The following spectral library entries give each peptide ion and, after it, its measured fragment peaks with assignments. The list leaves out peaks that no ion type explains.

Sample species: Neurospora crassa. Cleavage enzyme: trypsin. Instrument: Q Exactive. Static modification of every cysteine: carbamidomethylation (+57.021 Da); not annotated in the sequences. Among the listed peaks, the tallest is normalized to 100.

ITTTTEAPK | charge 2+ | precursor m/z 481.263
102.056 8 imm E
129.103 100 y1-H2O
130.087 20 y1-NH3
147.113 28 y1
187.145 65 a2
197.128 18 b2-H2O
215.140 24 b2
226.155 22 y2-H2O
244.166 81 y2
302.136 12 TEA internal
315.203 28 y3
444.246 5 y4
545.289 14 y5
646.344 17 y6
747.389 49 y7
848.436 23 y8
Probability correct: 99%

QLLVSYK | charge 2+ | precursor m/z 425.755
101.071 9 a1
129.102 78 y1-H2O
130.086 62 y1-NH3
136.076 100 imm Y
147.113 81 y1
214.155 27 a2
224.139 48 b2-H2O
242.152 7 b2
292.164 6 y2-H2O
300.194 6 LVS internal
310.177 40 y2
337.224 30 b3-H2O
397.209 79 y3
416.749 22 p-H2O++
436.287 16 b4-H2O
496.276 29 y4
523.325 10 b5-H2O
541.333 5 b5
609.355 19 y5
Probability correct: 99%

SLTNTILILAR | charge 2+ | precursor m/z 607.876
157.133 3 LA-CO internal
158.093 4 y1-NH3
173.129 100 a2
175.119 21 y1
185.129 2 LA internal
187.144 3 LT-CO internal
197.129 4 LT-H2O internal
198.088 4 TN-H2O internal
199.181 5 IL-CO internal
201.124 31 b2
215.139 5 LT internal
216.098 18 TN internal
227.176 7 IL internal
229.130 4 y2-NH3
246.156 9 y2
284.161 8 b3-H2O
299.135 7 TNT-H2O internal
302.172 6 b3
311.172 2 LTN-H2O internal
317.145 6 TNT internal
328.222 3 TIL internal
329.181 2 LTN internal
340.258 2 ILI internal
342.214 4 y3-NH3
359.241 12 y3
442.266 1 NTIL internal
455.298 3 y4-NH3
472.326 25 y4
499.251 4 b5-H2O
585.410 57 y5
698.493 26 y6
799.541 22 y7
895.568 5 y8-H2O
896.562 6 y8-NH3
913.583 21 y8
997.604 10 y9-NH3
1014.633 23 y9
Probability correct: 99%

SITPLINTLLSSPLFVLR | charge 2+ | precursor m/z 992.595
120.081 40 imm F
171.112 6 TP-CO internal
173.129 48 a2
175.119 32 y1
183.150 66 PL-CO internal
199.108 9 TP internal
201.124 59 b2
211.145 100 PL internal
216.099 7 NT internal
288.203 10 y2
302.171 11 b3
311.174 6 INT-H2O internal
312.192 37 ITP internal
324.229 33 PLI internal
329.182 11 INT internal
381.210 6 b4-H2O
438.270 11 PLIN internal
494.295 9 b5-H2O
512.303 8 b5
607.379 9 b6-H2O
744.471 32 y6
831.512 34 y7
918.546 76 y8
1031.626 80 y9
1144.712 47 y10
1342.772 7 y12-NH3
1359.803 69 y12
Probability correct: 99%

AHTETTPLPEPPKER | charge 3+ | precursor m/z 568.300
102.056 4 imm E
110.072 100 imm H
175.119 36 y1
209.104 24 b2
310.152 4 b3
313.685 29 y5++
426.732 4 y7++
529.310 24 y4
609.334 8 y5-NH3
623.277 30 b6-H2O
626.364 78 y5
641.287 18 b6
851.417 4 b8
852.455 47 y7
Probability correct: 99%